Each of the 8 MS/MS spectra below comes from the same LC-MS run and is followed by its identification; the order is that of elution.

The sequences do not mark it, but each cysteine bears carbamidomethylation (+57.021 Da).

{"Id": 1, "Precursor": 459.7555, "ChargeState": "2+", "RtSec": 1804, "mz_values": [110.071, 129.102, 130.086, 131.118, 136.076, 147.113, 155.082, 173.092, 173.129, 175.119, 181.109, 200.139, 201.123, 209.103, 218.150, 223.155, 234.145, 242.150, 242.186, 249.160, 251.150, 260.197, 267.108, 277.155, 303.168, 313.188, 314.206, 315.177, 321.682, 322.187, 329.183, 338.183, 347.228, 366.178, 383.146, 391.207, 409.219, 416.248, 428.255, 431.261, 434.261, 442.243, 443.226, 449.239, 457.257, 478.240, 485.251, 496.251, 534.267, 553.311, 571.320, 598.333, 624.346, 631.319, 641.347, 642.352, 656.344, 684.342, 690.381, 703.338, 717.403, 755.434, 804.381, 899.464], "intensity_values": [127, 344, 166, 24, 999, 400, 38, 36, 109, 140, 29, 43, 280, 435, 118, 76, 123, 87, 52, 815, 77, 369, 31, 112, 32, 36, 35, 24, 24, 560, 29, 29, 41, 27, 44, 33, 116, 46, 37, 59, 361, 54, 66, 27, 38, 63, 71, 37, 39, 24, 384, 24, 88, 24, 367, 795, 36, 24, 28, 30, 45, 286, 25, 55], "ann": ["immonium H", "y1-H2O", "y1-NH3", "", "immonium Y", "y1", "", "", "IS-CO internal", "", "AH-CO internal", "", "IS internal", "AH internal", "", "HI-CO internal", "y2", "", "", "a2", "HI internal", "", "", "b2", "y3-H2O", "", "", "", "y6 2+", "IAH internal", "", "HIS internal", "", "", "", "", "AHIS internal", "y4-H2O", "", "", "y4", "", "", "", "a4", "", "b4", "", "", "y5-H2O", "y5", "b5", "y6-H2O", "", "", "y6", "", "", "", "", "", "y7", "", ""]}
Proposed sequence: YIAHISSK
Posterior probability: 99%
Lower-ranked matches: n/a
Explained intensity: 76%; Protein match: Peptidase S1 domain-containing protein (g.13647, A0A1B6EV87); Measured neutral mass: 917.496 Da

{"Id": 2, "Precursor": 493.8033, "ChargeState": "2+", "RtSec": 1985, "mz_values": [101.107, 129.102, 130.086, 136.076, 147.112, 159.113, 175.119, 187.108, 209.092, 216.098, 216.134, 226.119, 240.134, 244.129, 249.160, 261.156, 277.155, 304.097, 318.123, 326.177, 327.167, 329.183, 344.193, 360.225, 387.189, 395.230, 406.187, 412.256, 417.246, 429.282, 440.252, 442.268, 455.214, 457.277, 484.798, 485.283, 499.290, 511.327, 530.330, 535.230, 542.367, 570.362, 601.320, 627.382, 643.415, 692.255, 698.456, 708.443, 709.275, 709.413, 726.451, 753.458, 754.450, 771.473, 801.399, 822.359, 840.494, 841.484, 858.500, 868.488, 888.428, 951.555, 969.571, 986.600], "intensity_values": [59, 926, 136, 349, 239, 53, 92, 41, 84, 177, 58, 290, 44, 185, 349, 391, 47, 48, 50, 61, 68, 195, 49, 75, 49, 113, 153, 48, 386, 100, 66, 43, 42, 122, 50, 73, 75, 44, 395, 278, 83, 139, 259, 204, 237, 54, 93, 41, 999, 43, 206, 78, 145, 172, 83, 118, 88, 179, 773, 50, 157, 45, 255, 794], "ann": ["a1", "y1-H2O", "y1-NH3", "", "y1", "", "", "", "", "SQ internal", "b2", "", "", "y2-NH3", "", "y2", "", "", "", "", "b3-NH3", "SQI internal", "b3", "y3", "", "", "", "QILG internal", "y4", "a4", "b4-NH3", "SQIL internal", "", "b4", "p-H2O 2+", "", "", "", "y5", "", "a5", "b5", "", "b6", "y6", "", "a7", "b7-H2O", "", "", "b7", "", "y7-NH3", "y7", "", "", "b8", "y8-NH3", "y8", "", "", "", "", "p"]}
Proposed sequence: KSQILGVNK
Posterior probability: 99%
Lower-ranked matches: n/a
Explained intensity: 61%; Measured neutral mass: 985.592 Da

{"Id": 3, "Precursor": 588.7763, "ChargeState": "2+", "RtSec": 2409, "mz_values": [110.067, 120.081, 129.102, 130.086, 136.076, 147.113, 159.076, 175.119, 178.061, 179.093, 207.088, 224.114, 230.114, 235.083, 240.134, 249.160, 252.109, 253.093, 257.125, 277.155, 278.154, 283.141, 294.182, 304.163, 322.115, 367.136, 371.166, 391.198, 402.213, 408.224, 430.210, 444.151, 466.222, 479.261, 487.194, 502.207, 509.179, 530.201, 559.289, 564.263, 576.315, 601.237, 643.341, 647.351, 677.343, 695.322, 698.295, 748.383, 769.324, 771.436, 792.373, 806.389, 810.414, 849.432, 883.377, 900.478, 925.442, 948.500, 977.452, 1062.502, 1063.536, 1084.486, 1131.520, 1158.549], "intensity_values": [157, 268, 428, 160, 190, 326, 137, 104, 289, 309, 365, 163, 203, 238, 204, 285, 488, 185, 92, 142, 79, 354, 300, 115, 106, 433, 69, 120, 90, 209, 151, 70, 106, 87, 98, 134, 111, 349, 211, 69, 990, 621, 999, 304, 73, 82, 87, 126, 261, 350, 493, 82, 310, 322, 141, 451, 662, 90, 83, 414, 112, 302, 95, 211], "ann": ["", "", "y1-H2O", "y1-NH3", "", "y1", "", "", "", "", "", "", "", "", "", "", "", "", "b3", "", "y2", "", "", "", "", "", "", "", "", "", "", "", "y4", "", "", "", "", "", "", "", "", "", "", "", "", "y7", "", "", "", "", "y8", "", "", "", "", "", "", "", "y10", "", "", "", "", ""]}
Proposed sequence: QAGQPSAAGMMK
Posterior probability: 90%
Lower-ranked matches: n/a
Explained intensity: 12%; Protein match: SCP domain-containing protein (g.12577, A0A1B6F5I8); Measured neutral mass: 1175.538 Da
Likely co-fragmented peptide: LYEKPLEER [z=2] - y1 175.119, b2 277.155, y2 304.163, y5 643.341, y6 771.436, y7 900.478, y8 1063.536

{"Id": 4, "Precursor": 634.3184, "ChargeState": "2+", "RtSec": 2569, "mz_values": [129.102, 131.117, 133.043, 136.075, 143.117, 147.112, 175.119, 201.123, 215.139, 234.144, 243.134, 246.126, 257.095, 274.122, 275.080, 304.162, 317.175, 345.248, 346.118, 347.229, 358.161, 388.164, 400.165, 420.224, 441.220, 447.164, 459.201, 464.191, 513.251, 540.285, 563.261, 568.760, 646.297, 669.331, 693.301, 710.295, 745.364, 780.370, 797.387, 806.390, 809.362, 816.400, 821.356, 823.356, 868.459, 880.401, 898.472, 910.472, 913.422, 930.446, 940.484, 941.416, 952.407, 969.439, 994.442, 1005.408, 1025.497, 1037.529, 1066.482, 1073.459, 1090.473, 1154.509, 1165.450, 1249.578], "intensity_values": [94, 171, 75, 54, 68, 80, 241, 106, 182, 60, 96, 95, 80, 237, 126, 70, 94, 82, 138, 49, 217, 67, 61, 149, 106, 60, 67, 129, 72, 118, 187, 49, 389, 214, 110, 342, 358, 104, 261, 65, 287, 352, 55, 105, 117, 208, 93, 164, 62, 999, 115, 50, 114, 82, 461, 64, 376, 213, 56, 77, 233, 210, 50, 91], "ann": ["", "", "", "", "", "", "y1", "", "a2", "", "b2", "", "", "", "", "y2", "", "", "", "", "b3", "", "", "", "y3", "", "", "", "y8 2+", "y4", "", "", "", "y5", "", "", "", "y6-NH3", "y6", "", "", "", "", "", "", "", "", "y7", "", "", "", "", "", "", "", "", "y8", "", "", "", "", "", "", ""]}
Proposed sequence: LEDLQEVHER
Posterior probability: 99%
Lower-ranked matches: n/a
Explained intensity: 22%; Protein match: CHCH domain-containing protein (g.17533, A0A1B6GCQ6); Measured neutral mass: 1266.622 Da
Likely co-fragmented peptide: ICNAVM[Oxidation]VCER [z=2] - b2 274.122, b3 388.164, b4 459.201, y3 464.191, y4 563.261, y5 710.295, y6 809.362, y7 880.401, y8 994.442

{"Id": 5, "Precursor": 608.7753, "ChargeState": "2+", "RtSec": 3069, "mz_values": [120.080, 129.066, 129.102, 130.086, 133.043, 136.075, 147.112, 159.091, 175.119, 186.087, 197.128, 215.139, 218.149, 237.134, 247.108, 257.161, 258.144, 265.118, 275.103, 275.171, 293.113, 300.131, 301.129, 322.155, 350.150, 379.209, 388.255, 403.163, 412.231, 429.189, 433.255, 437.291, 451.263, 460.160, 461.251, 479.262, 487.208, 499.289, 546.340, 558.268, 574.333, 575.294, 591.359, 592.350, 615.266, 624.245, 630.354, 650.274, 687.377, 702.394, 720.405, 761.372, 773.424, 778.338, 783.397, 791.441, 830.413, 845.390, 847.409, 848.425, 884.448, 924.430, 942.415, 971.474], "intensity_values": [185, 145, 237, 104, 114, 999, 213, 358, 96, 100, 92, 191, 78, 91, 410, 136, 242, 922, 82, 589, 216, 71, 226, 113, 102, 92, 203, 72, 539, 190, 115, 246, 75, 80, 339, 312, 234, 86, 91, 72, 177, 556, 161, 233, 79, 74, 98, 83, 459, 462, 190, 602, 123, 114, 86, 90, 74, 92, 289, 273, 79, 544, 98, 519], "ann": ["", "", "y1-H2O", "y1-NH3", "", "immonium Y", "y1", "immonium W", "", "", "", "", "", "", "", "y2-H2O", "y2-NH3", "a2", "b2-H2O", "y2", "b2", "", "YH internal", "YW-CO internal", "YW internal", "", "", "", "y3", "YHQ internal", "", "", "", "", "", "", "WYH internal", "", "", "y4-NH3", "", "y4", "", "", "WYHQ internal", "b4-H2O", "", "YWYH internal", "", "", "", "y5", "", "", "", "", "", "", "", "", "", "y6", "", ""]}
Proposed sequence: EYYWYHQK
Posterior probability: 99%
Lower-ranked matches: n/a
Explained intensity: 52%; Protein match: NADH dehydrogenase [ubiquinone] 1 beta subcomplex subunit 10 (g.16703, A0A1B6FQ70); Measured neutral mass: 1215.536 Da
Likely co-fragmented peptide: EIVHLQAGQCGNQIGAK [z=3] - y2 218.149, y4 388.255, b4 479.262, y6 630.354, y7 687.377, b6 720.405, b7 791.441, y8 847.409

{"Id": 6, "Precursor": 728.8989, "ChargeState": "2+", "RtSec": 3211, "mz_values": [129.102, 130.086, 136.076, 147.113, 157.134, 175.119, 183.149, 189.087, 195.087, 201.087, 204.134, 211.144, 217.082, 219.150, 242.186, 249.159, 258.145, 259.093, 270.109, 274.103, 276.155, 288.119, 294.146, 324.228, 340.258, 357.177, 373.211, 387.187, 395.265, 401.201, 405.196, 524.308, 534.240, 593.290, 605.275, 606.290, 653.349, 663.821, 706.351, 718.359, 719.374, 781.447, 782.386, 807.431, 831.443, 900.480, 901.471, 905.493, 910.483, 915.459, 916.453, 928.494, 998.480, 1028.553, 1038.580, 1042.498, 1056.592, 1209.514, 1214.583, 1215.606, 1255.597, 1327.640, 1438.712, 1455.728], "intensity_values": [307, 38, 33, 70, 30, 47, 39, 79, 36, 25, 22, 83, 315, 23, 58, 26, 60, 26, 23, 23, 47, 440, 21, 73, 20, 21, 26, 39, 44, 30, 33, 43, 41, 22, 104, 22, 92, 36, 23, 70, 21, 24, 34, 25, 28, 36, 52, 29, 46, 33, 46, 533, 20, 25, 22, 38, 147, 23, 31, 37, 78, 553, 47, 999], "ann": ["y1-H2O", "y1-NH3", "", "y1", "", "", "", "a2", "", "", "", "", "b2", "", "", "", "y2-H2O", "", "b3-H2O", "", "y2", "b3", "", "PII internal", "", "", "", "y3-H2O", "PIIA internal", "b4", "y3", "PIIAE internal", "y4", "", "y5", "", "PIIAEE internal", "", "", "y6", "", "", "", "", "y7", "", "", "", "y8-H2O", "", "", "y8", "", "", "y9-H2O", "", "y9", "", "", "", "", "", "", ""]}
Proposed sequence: SEALKPIIAEEEK
Posterior probability: 99%
Lower-ranked matches: n/a
Explained intensity: 49%; Protein match: Uncharacterized protein (g.33660, A0A1B6GWR2); Measured neutral mass: 1455.783 Da

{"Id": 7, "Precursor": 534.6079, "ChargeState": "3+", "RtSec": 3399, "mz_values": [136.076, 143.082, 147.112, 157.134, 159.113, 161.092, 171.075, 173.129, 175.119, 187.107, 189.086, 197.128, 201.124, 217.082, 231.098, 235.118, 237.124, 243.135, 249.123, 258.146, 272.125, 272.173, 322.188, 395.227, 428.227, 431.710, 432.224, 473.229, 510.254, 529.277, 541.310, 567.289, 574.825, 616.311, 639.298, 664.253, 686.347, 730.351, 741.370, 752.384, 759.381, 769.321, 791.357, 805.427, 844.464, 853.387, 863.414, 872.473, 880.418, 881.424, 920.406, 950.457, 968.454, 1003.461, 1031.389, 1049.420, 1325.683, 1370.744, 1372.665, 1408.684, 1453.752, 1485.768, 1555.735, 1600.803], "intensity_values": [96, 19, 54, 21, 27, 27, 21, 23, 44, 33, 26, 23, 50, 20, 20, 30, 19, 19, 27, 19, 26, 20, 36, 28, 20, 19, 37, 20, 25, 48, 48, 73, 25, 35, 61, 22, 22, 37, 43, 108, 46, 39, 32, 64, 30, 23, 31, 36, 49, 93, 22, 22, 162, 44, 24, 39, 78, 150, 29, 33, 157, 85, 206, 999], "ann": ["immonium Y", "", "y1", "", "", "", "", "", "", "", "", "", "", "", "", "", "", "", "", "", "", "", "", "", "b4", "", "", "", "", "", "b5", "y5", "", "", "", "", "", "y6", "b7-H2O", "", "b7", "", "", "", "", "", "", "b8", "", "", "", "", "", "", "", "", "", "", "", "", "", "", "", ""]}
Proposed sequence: RAEAIMSIYPEGHK
Posterior probability: 90%
Lower-ranked matches: n/a
Explained intensity: 12%; Protein match: NADH dehydrogenase [ubiquinone] flavoprotein 2, mitochondrial (g.16260, A0A1B6FPB4); Measured neutral mass: 1600.802 Da

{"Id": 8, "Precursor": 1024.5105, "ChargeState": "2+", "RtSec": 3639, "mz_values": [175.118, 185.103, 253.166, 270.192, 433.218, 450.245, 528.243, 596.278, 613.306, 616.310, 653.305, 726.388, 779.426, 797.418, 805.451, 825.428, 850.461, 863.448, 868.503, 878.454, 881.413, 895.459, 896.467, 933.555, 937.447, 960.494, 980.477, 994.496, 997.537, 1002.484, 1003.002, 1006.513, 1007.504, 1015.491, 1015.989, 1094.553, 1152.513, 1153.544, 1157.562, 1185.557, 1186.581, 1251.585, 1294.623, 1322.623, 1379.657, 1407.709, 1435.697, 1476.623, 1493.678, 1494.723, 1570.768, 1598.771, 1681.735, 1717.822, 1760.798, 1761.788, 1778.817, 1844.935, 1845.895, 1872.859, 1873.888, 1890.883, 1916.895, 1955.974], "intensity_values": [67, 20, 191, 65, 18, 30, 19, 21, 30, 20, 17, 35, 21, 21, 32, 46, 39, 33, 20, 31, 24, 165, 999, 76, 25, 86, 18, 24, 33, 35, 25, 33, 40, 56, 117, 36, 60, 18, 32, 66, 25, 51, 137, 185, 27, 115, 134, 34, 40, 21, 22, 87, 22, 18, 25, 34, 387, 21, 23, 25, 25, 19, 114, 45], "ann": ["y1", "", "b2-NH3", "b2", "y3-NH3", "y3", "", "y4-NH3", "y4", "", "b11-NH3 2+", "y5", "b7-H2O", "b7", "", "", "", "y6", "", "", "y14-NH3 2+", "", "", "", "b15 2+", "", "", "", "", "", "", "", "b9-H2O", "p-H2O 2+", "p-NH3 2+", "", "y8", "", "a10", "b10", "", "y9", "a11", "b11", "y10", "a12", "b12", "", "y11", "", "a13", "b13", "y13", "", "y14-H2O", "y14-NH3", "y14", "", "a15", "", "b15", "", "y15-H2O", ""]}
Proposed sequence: IRPSTNQVECHLYFQR
Posterior probability: 99%
Lower-ranked matches: n/a
Explained intensity: 55%; Measured neutral mass: 2047.006 Da

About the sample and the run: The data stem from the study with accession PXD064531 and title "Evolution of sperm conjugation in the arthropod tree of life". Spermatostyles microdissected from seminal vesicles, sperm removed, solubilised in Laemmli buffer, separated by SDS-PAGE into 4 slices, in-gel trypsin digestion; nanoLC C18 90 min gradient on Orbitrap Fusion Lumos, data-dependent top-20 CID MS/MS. Sample details: organism: Cuerna striata; material: spermatostyles (pooled from several males); extract: SDS-PAGE gel slice, in-gel tryptic digest; fraction: gel slice 4. Protein digestion was performed with trypsin. MS/MS acquired on Orbitrap Fusion Lumos.